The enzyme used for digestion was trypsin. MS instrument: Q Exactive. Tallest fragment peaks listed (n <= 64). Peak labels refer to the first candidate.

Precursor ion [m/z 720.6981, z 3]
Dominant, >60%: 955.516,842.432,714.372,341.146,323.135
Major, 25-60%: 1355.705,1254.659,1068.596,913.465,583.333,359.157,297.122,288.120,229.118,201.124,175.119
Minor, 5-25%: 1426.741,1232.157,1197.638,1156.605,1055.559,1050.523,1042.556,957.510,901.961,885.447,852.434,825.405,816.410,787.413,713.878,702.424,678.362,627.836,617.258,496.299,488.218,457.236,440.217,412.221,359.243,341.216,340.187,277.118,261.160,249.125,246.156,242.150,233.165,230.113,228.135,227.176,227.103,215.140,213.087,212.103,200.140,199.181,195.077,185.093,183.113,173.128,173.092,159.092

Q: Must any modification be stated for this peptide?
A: No modification to report.

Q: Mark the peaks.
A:
175.12 y1 +R
246.16 y2 +A
359.24 y3 +I
496.30 y4 +H
583.33 y5 +S
714.37 y6 +M
842.43 y7 +Q
955.52 y8 +L
1068.60 y9 +I
1197.64 y10 +E
1254.66 y11 +G
627.84 y11++
1355.71 y12 +T
678.36 y12++
1426.74 y13 +A
713.88 y13++
787.41 y14++ +F
359.16 b3 +ETQ
825.41 y7-NH3
213.09 b2-H2O
341.15 b3-H2O
440.22 b4-H2O
173.09 internal-AT
199.18 internal-IL-CO
200.14 internal-QV-CO
201.12 internal-VE-CO
212.10 internal-TQ-H2O
227.18 internal-IL
228.14 internal-QV
229.12 internal-VE
230.11 internal-TQ
242.15 internal-LQ
249.13 internal-EF-CO
277.12 internal-EF
288.12 internal-TGE

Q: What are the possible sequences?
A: ETQVEFATGEILQMSHIAR, probability 99%